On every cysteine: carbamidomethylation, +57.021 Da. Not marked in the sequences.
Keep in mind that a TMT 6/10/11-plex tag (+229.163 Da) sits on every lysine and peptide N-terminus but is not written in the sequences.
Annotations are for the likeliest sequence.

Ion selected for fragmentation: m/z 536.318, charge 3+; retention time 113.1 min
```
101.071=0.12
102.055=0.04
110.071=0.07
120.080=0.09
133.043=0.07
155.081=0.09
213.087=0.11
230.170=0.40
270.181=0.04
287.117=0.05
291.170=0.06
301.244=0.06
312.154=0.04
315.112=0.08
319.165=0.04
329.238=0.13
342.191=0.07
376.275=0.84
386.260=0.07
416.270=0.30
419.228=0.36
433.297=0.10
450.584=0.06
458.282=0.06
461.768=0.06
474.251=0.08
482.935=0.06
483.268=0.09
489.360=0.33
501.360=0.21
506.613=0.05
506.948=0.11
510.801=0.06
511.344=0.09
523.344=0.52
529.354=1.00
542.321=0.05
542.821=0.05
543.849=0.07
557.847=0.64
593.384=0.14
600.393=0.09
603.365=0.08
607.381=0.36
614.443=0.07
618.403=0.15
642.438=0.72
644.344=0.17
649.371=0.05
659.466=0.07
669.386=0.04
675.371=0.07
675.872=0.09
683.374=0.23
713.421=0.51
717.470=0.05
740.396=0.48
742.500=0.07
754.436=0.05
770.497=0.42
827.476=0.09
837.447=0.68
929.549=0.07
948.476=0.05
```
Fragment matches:
y1 +K 376.28
y2 +F 523.34
y3 +C 683.37
y3++ 342.19
y4 +G 740.40
y5 +P 837.45
y5++ 419.23
b1 +V 329.24
b2 +S 416.27
b3 +I 529.35
b4 +I 642.44
b5 +Q 770.50
y6-NH3 948.48
b3-H2O 511.34
a1 301.24
a3 501.36
a4 614.44
a5 742.50
int. PG 155.08
int. PGC 315.11
imm Q 101.07
imm F 120.08
imm C(cam) 133.04
tag ion 230.17
Sequence: VSIIQPGCFK (0.99)
Modified residues: only the fixed ones
Formula: C68[13C]8H125N15[15N]2O18S
Monoisotopic mass: 1605.9318 Da
Matched intensity: 62%
Bonds covered: 9 of 9
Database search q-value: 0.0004
Residues the ladder does not order: none

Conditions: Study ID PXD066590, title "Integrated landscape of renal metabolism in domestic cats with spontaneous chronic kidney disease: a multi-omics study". Biological source: Felis catus. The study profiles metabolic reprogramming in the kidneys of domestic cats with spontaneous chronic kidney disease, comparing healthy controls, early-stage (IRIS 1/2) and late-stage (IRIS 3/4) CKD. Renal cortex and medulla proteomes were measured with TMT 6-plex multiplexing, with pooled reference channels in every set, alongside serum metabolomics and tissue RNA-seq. Experimental condition: material: kidney medulla. Proteolysis was carried out with trypsin. For these measurements the instrument was Orbitrap Fusion Lumos.